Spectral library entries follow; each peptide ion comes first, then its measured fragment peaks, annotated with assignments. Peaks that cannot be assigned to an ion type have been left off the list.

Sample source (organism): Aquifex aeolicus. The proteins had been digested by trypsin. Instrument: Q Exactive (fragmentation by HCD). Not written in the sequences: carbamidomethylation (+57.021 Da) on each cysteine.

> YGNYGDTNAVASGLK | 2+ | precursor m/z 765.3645
172.071, 8% (int. GN);
193.097, 9% (a2);
221.092, 32% (b2);
250.118, 25% (int. NY-CO);
278.113, 7% (int. NY);
307.141, 6% (a3);
317.120, 3% (b3-H2O);
317.216, 8% (y3);
335.134, 71% (b3);
392.155, 6% (int. GNYG);
404.250, 24% (y4);
470.204, 17% (a4);
475.287, 38% (y5);
498.199, 7% (b4);
574.357, 20% (y6);
645.392, 24% (y7);
759.430, 17% (y8);
860.482, 35% (y9);
975.506, 22% (y10);
1014.512, 10% (y11-H2O);
1032.529, 100% (y11);
1195.591, 33% (y12);
1309.628, 7% (y13);
1366.651, 9% (y14)
Probability correct: 99%

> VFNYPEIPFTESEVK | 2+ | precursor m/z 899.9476
199.108, 4% (int. PE-CO);
219.149, 19% (a2);
227.102, 13% (int. PE);
247.144, 25% (b2);
262.118, 13% (int. FN);
340.186, 8% (int. PEI);
361.186, 51% (b3);
462.255, 5% (y4);
496.253, 11% (a4);
524.246, 8% (b4);
691.293, 6% (int. PFTESE);
692.346, 7% (y6);
936.465, 69% (y8);
1049.549, 9% (y9);
1178.597, 6% (y10);
1191.578, 5% (b10-NH3);
1257.628, 5% (y11-H2O);
1275.645, 100% (y11);
1552.750, 6% (y13)
Probability correct: 99%